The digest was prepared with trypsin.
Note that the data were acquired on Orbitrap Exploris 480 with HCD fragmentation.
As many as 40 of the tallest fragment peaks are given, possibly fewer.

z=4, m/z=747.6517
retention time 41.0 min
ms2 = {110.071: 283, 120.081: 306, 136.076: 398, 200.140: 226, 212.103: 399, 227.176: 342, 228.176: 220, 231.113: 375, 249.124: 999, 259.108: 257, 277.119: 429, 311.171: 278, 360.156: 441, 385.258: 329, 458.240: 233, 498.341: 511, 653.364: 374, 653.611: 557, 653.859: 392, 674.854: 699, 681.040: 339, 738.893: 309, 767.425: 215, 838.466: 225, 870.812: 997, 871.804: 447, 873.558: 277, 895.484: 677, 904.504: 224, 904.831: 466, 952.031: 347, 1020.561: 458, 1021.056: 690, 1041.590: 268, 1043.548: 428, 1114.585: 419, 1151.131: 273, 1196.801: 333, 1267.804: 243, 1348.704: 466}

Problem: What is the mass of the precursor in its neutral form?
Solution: The m/z less the proton mass (1.00728), all multiplied by 4, is 2986.578 Da.

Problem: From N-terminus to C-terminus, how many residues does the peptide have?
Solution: Length: 26 residues.

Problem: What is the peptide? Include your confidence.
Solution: EFTPNVFIHISLLQPHASTQNDLPIR (almost certain)

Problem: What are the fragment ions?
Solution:
249.124: a2
870.812: y23³⁺
674.854: y12²⁺
1021.056: y18²⁺ isotope
895.484: y16²⁺
653.611: y23⁴⁺ isotope
498.341: y4
904.831: y24³⁺ isotope
1348.704: y12
1020.561: y18²⁺
360.156: b3-H2O
277.119: b2
1043.548: y9
1114.585: y10
212.103: internal PN
653.859: y23⁴⁺ 2nd isotope
653.364: y23⁴⁺
952.031: y17²⁺
227.176: internal LL
385.258: y3
738.893: y13²⁺
120.081: Imm-F
110.071: Imm-H
311.171: internal PNV
259.108: b2-H2O
458.240: internal PNVF
838.466: y22³⁺
904.504: y24³⁺
767.425: y20³⁺